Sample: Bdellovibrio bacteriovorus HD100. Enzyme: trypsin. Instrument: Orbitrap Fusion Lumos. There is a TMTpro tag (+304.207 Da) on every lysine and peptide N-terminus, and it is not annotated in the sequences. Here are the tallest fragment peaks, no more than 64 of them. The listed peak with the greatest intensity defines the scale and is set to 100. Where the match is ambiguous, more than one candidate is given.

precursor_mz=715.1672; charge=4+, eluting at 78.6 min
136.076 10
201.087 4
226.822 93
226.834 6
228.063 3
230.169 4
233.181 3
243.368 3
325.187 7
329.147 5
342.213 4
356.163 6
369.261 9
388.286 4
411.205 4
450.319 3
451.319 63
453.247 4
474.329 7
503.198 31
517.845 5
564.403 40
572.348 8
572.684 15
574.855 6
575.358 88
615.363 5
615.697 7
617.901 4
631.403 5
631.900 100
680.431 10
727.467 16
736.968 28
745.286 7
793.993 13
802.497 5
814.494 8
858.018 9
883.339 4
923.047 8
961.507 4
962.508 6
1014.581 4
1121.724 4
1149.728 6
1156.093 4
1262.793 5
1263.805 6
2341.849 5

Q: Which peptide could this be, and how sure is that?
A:
- KPLSDIPLNQEAESYLK: 99%

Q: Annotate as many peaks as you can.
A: 451.32 -> y1 +K, 564.40 -> y2 +L, 727.47 -> y3 +Y, 814.49 -> y4 +S, 1014.58 -> y6 +AE, 369.26 -> b1^2+ +K, 474.33 -> b3^2+ +PL, 517.85 -> b4^2+ +S, 575.36 -> b5^2+ +D, 1262.79 -> b6 +I, 631.90 -> b6^2+, 680.43 -> b7^2+ +P, 736.97 -> b8^2+ +L, 793.99 -> b9^2+ +N, 858.02 -> b10^2+ +Q, 201.09 -> internal EA, 325.19 -> internal PLN, 329.15 -> internal QEA, 453.25 -> internal PLNQ, 136.08 -> Y immonium, 1263.81 -> b6 13C

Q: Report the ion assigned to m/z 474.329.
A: The signal at m/z 474.329 is annotated b3^2+: the first 3 residues (KPL), charge 2+.

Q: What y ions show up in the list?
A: y1, y2, y3, y4 and y6.

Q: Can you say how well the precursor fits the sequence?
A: Since the calculated m/z is 715.1677, the error works out to -0.8 ppm.

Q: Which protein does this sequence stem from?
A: Uncharacterized protein (Bd0346, Q6MQV8), residues 33 to 49.